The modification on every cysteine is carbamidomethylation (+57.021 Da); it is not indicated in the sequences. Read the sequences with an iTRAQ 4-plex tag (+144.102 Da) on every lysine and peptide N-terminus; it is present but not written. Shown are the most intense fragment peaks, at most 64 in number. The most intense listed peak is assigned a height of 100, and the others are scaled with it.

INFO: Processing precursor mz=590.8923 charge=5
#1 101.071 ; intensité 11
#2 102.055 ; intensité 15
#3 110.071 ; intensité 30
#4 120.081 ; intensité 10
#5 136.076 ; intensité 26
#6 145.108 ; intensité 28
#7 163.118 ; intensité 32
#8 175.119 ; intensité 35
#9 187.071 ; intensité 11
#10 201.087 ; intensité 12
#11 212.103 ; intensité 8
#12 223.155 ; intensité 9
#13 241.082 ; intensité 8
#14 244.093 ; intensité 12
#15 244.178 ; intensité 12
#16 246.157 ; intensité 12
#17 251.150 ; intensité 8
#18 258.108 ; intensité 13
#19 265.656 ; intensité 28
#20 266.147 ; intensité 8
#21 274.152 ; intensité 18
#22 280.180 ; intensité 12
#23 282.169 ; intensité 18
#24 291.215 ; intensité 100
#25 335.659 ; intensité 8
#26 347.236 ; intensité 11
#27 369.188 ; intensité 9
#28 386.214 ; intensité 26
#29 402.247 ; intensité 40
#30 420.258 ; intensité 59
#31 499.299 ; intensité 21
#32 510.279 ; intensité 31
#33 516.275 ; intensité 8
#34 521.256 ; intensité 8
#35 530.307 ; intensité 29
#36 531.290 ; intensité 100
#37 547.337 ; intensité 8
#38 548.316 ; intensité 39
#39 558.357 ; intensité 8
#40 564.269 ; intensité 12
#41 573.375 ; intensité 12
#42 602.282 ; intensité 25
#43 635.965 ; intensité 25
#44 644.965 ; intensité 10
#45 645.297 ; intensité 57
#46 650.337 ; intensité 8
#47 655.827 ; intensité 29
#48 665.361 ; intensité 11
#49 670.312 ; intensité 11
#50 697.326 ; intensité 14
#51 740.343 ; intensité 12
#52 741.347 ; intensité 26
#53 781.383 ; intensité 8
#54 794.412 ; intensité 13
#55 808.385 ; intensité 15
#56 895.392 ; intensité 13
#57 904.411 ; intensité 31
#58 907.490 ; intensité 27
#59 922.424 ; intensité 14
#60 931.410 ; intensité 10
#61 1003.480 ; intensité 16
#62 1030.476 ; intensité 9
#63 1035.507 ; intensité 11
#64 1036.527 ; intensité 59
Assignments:
- 291.215: y1 +K
- 420.258: y2 +E
- 282.169: b1 +H
- 510.279: b3 +ID
- 670.312: b4 +C
- 335.659: b4++
- 741.347: b5 +A
- 904.411: b6 +Y
- 1003.480: b7 +V
- 895.392: b13++
- 402.247: y2-H2O
- 258.108: int. GEA
- 102.055: imm E
- 110.071: imm H
- 136.076: imm Y
- 145.108: tag ion
Candidate: HIDCAYVYHNENEVGEAIKEK - good, 90%
Elemental formula: C121[13C]9H200N33[15N]3O40S; Share of listed intensity explained: 34%; Bonds covered: 9 of 20; Neutral mass: 2949.425 Da; Residues the ladder does not order: I2-D3, Y8-E13, V14-K19

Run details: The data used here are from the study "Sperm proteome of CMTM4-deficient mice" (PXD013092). Biological source: Mus musculus. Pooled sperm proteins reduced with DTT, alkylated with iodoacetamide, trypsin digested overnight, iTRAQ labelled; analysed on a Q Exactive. Enzymatic digestion was performed using trypsin. Which instrument? Q Exactive.